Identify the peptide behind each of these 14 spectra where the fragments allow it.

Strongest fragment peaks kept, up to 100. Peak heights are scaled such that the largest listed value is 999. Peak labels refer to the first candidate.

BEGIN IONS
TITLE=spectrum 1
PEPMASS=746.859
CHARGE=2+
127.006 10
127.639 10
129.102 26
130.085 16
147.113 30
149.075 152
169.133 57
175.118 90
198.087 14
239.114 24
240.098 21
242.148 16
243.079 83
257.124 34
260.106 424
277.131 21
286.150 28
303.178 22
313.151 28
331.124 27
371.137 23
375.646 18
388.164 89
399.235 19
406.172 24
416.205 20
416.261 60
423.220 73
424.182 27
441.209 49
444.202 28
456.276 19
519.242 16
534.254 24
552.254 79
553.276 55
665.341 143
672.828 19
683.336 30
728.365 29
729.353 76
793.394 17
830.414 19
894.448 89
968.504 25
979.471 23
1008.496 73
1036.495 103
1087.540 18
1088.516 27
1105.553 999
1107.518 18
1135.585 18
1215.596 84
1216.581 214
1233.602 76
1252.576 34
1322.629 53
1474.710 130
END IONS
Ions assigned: 129.102 (y1-H2O); 130.085 (y1-NH3); 147.113 (y1); 242.148 (internal QL); 243.079 (b2-NH3); 257.124 (internal QQ); 260.106 (b2); 313.151 (internal PNT); 371.137 (b3-NH3); 388.164 (b3); 423.220 (y3); 441.209 (internal QPNT); 519.242 (internal LEFE); 534.254 (y4-H2O); 552.254 (y4); 553.276 (y9^2+); 665.341 (y5); 672.828 (y11-NH3^2+); 683.336 (internal PNTQLE); 793.394 (y6); 894.448 (y7); 1008.496 (y8); 1087.540 (y9-H2O); 1088.516 (y9-NH3); 1105.553 (y9); 1215.596 (y10-H2O); 1216.581 (y10-NH3); 1233.602 (y10)
Call: MQQPNTQLEFEK (confidence 99%)
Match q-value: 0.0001; Order not fixed by the main ion series: M1-Q2, F10-E11

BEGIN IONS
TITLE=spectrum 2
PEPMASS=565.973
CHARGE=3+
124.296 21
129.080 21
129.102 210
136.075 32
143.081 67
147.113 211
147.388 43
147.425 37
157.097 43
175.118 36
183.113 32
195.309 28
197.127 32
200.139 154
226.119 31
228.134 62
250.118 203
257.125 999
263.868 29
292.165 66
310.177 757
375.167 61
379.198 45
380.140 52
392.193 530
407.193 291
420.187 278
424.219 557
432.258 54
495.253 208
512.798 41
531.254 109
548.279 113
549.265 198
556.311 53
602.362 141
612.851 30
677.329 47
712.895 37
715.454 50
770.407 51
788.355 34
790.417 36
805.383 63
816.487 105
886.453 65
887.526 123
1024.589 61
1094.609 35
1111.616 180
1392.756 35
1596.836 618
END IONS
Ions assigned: 129.102 (a2); 157.097 (b2); 175.118 (y1); 432.258 (y4); 512.798 (y10^2+); 556.311 (y11^2+); 602.362 (y6); 612.851 (y12^2+); 712.895 (y14^2+); 715.454 (y7); 770.407 (y15^2+); 790.417 (y16-NH3^2+); 816.487 (y8); 887.526 (y9); 1024.589 (y10); 1094.609 (y11-NH3); 1111.616 (y11); 1596.836 (y16)
Call: VGDEALSHATLGLSGLR (confidence 99%)
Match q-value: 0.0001; Order not fixed by the main ion series: E4-A5, G12-L13, S14-L16

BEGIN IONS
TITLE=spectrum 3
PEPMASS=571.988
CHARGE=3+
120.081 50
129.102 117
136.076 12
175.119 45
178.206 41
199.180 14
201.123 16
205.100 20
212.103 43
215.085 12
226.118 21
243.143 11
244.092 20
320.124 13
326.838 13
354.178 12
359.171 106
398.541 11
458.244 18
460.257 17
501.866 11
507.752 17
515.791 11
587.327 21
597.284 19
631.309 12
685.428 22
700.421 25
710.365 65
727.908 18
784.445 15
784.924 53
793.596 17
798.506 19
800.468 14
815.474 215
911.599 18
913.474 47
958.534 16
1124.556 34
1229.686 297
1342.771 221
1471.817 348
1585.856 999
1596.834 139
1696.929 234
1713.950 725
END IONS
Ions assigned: 175.119 (y1); 201.123 (internal IS); 226.118 (b2-NH3); 243.143 (b2); 244.092 (internal NE); 354.178 (b3-H2O); 784.924 (y13-NH3^2+); 815.474 (y6); 913.474 (y7-NH3); 1229.686 (y10); 1342.771 (y11); 1471.817 (y12); 1585.856 (y13); 1713.950 (precursor)
Call: KNEISLVDLIERER (confidence 99%)
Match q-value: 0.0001; Order not fixed by the main ion series: S5-D8, L9-E13

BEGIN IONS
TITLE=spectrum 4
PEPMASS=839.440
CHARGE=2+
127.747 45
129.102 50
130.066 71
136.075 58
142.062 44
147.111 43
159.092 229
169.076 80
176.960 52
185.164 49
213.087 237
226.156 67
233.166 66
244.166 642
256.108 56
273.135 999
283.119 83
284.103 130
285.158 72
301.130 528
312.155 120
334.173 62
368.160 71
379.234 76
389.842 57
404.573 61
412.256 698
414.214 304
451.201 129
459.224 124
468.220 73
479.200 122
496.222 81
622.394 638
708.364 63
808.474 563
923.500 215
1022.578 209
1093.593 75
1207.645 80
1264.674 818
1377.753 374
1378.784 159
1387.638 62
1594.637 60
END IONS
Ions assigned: 129.102 (y1-H2O); 147.111 (y1); 159.092 (imm. W); 226.156 (y2-H2O); 244.166 (y2); 273.135 (a2); 283.119 (b2-H2O); 284.103 (b2-NH3); 285.158 (internal LGN); 301.130 (b2); 379.234 (internal PLPA); 412.256 (y4); 414.214 (b3); 622.394 (y6); 808.474 (y7); 923.500 (y8); 1022.578 (y9); 1207.645 (y11); 1264.674 (y12); 1377.753 (y13)
Call: NWLGNAVDWPLPAPK (confidence 99%)
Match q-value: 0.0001; Protein: ATP-dependent RNA helicase SUV3 homolog, mitochondrial (LOC113507685, A0A7E5WZT4); Location: 623-637; Order not fixed by the main ion series: N1-W2, N5-A6, P10-L11, P12-A13

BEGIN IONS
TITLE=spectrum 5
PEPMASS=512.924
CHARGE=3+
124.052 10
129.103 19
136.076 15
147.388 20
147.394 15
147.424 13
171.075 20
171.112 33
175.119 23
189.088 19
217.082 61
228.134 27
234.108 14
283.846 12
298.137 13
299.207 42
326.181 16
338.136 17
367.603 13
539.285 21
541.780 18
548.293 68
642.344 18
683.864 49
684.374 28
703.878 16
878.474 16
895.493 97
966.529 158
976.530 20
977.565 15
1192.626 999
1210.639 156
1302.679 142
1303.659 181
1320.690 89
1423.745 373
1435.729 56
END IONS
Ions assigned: 175.119 (y1); 189.088 (a2); 217.082 (b2); 326.181 (y3-NH3); 539.285 (y10-H2O^2+); 548.293 (y10^2+); 642.344 (y6); 878.474 (y8-NH3); 895.493 (y8); 966.529 (y9); 1192.626 (y11); 1302.679 (y12-H2O); 1303.659 (y12-NH3); 1320.690 (y12); 1435.729 (y13)
Call: TDQPEAPRPMAPAR (confidence 99%)
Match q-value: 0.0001; Protein: Uncharacterized protein LOC113499218 (LOC113499218, A0A7E5W457); Location: 127-140; Order not fixed by the main ion series: P7-R8, P9-A13

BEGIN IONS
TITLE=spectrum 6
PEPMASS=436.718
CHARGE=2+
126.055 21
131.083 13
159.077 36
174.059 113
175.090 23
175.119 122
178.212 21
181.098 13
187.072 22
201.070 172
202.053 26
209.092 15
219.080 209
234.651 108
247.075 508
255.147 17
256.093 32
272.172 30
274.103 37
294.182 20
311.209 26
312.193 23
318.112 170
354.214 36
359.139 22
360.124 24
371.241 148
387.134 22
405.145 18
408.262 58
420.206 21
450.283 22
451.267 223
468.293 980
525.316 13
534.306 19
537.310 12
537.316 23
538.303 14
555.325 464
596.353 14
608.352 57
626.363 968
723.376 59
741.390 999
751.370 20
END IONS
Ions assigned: 131.083 (internal AS-CO); 159.077 (internal AS); 175.119 (y1); 187.072 (internal DA); 219.080 (a2); 234.651 (y4^2+); 247.075 (b2); 256.093 (internal DAS-H2O); 274.103 (internal DAS); 294.182 (internal PPV); 318.112 (b3); 354.214 (y3-NH3); 371.241 (y3); 387.134 (b4-H2O); 405.145 (b4); 450.283 (y4-H2O); 451.267 (y4-NH3); 468.293 (y4); 537.316 (y5-H2O); 538.303 (y5-NH3); 555.325 (y5); 608.352 (y6-H2O); 626.363 (y6); 723.376 (y7-H2O); 741.390 (y7)
Call: MDASPPVR (confidence 99%)
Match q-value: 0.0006; Order not fixed by the main ion series: P6-V7

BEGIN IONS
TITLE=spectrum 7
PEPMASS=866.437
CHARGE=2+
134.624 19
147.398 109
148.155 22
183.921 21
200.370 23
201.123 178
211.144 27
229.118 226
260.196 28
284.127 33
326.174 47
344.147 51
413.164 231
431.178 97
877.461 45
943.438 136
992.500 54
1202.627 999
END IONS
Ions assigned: 201.123 (a2); 211.144 (internal PL); 229.118 (b2); 260.196 (y2); 326.174 (internal PLD); 344.147 (b3); 413.164 (b4-H2O); 431.178 (b4); 877.461 (y8); 992.500 (y9); 1202.627 (y11)
Call: DLDSVPLDSSSLQDLK (confidence 90%)
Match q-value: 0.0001; Order not fixed by the main ion series: D1-L2, P6-L7, S9-D14, L15-K16

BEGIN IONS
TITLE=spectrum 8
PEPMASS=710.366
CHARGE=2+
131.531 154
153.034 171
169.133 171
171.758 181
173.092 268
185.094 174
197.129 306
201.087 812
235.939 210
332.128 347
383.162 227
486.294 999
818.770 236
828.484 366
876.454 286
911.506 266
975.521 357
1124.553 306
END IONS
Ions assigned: 173.092 (a2); 201.087 (b2); 332.128 (b3); 486.294 (y4); 828.484 (y7); 975.521 (y8)
Call: AEMLM[Oxidation]IQTPEIK (confidence 90%)
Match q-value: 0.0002; Protein: Huntington interacting protein related 1 isoform X1 (LOC113501983, A0A7E5WEL9); Location: 407-418; Order not fixed by the main ion series: A1-E2, I6-T8, P9-K12

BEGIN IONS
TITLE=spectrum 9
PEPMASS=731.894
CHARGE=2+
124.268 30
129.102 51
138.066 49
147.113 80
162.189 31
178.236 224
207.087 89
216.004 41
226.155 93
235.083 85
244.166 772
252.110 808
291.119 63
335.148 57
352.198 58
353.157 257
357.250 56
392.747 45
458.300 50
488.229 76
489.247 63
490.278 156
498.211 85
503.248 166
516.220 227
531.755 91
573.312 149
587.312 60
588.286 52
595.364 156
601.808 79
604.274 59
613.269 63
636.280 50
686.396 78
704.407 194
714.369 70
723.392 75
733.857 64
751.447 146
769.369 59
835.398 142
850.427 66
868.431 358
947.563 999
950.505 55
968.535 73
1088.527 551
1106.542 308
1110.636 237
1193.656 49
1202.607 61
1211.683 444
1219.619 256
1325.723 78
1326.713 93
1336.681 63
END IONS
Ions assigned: 129.102 (y1-H2O); 147.113 (y1); 226.155 (y2-H2O); 235.083 (b2-NH3); 244.166 (y2); 252.110 (b2); 335.148 (b3-H2O); 352.198 (internal HTL); 353.157 (b3); 357.250 (y3); 458.300 (y4); 488.229 (a4); 490.278 (internal PVGVH); 498.211 (b4-H2O); 503.248 (b9^2+); 516.220 (b4); 595.364 (y5); 601.808 (b11-NH3^2+); 613.269 (b5); 751.447 (y7); 769.369 (b7); 850.427 (b8-H2O); 868.431 (b8); 947.563 (y9); 1088.527 (b10-H2O); 1106.542 (b10); 1110.636 (y10); 1193.656 (y11-H2O); 1202.607 (b11-NH3); 1211.683 (y11); 1219.619 (b11); 1325.723 (y12)
Call: HNTYPVGVHTLPK (confidence 99%)
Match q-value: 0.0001; Protein: Adenosylhomocysteinase (LOC113493478, A0A7E5VG48); Location: 374-386; Order not fixed by the main ion series: none

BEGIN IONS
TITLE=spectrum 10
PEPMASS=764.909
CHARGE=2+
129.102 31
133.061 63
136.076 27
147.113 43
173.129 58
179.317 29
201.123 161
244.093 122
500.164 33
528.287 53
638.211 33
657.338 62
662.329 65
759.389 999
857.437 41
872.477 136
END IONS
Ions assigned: 129.102 (y1-H2O); 147.113 (y1); 173.129 (a2); 201.123 (b2); 657.338 (b6); 662.329 (y6); 759.389 (y7); 872.477 (y8)
Call: SLVDLEIPPTDTTK (confidence 90%)
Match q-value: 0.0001; Protein: Oxysterol-binding protein 1 isoform X1 (LOC113496964, A0A7E5VVM3); Location: 171-184; Order not fixed by the main ion series: S1-L2, V3-E6, P9-T13

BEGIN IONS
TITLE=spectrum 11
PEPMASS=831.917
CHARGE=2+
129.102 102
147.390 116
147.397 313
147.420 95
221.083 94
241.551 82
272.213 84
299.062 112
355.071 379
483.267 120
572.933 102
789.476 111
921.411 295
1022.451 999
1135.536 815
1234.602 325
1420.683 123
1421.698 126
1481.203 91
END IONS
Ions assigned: 921.411 (y8); 1022.451 (y9); 1135.536 (y10); 1234.602 (y11); 1420.683 (y12); 1421.698 (y12 isotope)
Call: KNWVITGSDDMQIR (confidence 90%)
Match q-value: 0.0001; Order not fixed by the main ion series: K1-N2, G7-R14

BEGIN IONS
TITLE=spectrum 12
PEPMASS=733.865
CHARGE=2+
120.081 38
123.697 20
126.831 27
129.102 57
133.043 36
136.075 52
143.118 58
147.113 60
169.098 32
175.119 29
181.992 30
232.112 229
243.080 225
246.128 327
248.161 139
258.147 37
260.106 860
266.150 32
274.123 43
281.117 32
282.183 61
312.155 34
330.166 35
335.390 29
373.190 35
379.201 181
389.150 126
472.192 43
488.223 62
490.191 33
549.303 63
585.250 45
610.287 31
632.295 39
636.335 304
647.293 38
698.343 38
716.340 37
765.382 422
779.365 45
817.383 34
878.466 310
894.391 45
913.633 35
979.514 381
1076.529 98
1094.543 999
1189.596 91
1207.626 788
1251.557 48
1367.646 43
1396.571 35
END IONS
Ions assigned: 129.102 (y1-H2O); 133.043 (imm. C(cam)); 147.113 (y1); 232.112 (a2); 246.128 (internal C[Carbamidomethyl]I-CO); 248.161 (y2); 258.147 (internal SGI); 260.106 (b2); 274.123 (internal C[Carbamidomethyl]I); 312.155 (internal IDT-H2O); 330.166 (internal IDT); 373.190 (b3); 379.201 (y3); 389.150 (internal C[Carbamidomethyl]ID); 488.223 (b4); 549.303 (y5); 636.335 (y6); 765.382 (y7); 878.466 (y8); 979.514 (y9); 1076.529 (y10-H2O); 1094.543 (y10); 1207.626 (y11); 1367.646 (y12)
Call: VC[Carbamidomethyl]IDTIESGIMTK (confidence 99%)
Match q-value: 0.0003; Protein: Isocitrate dehydrogenase [NADP] (LOC113504438, A0A7E5WQ99); Location: 395-407; Order not fixed by the main ion series: G9-I10

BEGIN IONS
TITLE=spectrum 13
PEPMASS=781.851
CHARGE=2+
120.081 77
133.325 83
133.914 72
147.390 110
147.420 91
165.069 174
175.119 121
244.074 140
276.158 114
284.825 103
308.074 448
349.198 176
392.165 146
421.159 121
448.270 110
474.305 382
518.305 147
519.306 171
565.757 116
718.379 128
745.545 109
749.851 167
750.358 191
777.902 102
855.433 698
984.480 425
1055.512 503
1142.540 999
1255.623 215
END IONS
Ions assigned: 175.119 (y1); 244.074 (b2-CH4SO); 308.074 (b2); 421.159 (b3); 474.305 (y4); 718.379 (y6); 749.851 (precursor-CH4SO^2+); 750.358 (precursor-CH4SO^2+ isotope); 855.433 (y7); 984.480 (y8); 1055.512 (y9); 1142.540 (y10); 1255.623 (y11)
Call: M[Oxidation]C[Carbamidomethyl]LSAEHEDSVLR (confidence 99%)
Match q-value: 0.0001; Protein: Phenylalanine--tRNA ligase beta subunit (LOC113507104, A0A7E5WY30); Location: 333-345; Order not fixed by the main ion series: M1-C2, E8-D9, S10-L12

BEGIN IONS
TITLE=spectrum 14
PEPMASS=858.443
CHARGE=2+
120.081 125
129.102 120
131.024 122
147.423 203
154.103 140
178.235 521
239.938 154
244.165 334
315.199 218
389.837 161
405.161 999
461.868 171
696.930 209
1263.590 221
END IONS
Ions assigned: 120.081 (imm. F); 129.102 (y1-H2O); 244.165 (y2); 315.199 (y3); 405.161 (b3)
Call: C[Carbamidomethyl]PFIQQNAIISEAPK (confidence 60%)

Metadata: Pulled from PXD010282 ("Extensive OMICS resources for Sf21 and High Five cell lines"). The study covers Spodoptera frugiperda and Trichoplusia ni. The protease here was trypsin. The software merged each recognised isotope cluster into one peak at charge 1.